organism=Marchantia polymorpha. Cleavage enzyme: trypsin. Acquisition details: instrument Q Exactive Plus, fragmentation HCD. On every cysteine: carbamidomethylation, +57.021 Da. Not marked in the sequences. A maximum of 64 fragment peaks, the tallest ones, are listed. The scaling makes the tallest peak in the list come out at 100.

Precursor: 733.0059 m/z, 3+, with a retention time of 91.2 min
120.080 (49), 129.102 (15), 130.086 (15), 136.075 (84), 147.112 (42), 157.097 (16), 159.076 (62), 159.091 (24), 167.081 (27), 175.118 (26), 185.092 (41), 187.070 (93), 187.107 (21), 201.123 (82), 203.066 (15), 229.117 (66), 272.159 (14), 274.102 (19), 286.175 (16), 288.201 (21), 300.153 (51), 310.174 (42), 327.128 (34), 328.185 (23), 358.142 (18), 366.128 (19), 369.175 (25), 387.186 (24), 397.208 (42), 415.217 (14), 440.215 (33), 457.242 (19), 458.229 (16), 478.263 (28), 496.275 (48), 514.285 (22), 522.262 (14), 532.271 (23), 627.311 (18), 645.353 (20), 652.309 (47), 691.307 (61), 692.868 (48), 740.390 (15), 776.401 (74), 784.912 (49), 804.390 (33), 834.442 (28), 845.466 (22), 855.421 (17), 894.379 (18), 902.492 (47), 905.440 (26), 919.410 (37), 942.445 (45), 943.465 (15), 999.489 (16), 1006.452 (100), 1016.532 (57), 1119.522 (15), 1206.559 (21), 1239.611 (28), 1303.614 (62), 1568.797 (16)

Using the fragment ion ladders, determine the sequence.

Precursor: m/z 733.0059; charge: 3+; neutral mass: 2195.996 Da.

y series (read from the C-terminus; start 19.018, water plus a proton):
y1 147.112: +128.094 = K
y2 310.174: +163.062 = Y
y3 457.242: +147.068 = F
y5 691.307: +234.065 = a gap consistent with M(+15.99) + S
y6 804.390: +113.083 = L/I
y7 919.410: +115.020 = D
y8 1006.452: +87.042 = S
y9 1119.522: +113.070 = L/I
y10 1206.559: +87.037 = S
y11 1303.614: +97.055 = P
Remainder from the last y ion to MH+: 893.39 = an unread stretch

b series (read from the N-terminus; start 1.007, a proton):
b? 187.070: +186.063 = a gap consistent with W, or A + D, or E + G
b? 300.153: +113.083 = L/I
b? 387.186: +87.033 = S
b? 458.229: +71.043 = A
b? 894.379: +436.150 = an unread stretch

Partial sequence: (186.063 Da)LSA(436.150 Da)PSLSDL(234.065 Da)FYK. Leu and Ile weigh the same, so both are written L.

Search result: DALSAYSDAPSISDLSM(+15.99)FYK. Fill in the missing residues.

DA weighs 186.064, for the gap of 186.063.
YSDA weighs 436.159, for the gap of 436.150.
SM(+15.99) weighs 234.067, for the gap of 234.065.
Total: 2195.993 Da calculated, 2195.996 Da from the precursor.

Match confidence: secure, 99%
Annotation:
- 120.080: F immonium
- 129.102: y1-H2O
- 130.086: y1-NH3
- 136.075: Y immonium
- 147.112: y1
- 157.097: int(PS-CO)
- 159.076: a2
- 167.081: int(PS-H2O)
- 185.092: int(PS)
- 187.070: b2
- 201.123: int(LS)
- 203.066: int(SD)
- 229.117: int(DL)
- 272.159: a3
- 274.102: int(SDA)
- 300.153: b3
- 310.174: y2
- 366.128: int(YSD)
- 369.175: b4-H2O
- 387.186: b4
- 440.215: b5-H2O
- 457.242: y3
- 458.229: b5
- 627.311: y5-CH4SO
- 652.309: y11++
- 691.307: y5
- 740.390: y6-CH4SO
- 804.390: y6
- 855.421: y7-CH4SO
- 894.379: b9
- 919.410: y7
- 942.445: y8-CH4SO
- 1006.452: y8
- 1119.522: y9
- 1206.559: y10
- 1239.611: y11-CH4SO
- 1303.614: y11